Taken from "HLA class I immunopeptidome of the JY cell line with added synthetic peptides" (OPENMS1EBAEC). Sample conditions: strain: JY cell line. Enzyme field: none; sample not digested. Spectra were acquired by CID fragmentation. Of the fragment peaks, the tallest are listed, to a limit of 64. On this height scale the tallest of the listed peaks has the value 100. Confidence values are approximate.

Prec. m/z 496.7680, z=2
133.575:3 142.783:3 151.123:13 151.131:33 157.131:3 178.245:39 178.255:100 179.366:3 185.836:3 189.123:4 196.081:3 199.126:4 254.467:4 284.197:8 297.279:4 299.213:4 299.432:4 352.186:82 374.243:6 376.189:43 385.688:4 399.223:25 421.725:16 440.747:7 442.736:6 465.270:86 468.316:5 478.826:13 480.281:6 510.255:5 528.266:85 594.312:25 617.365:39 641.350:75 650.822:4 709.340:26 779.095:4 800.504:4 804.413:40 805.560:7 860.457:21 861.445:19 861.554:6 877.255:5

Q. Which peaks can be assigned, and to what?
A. y2 = 189.123 | b3 = 284.197 | y3 = 352.186 | b4 = 399.223 | y4 = 465.270 | b5-H2O = 510.255 | b5 = 528.266 | y5 = 594.312 | b6 = 641.350 | y6 = 709.340 | b7 = 804.413

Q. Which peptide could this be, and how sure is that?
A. GLIDEIYGI
Assignment confidence: 99%
Next best: none close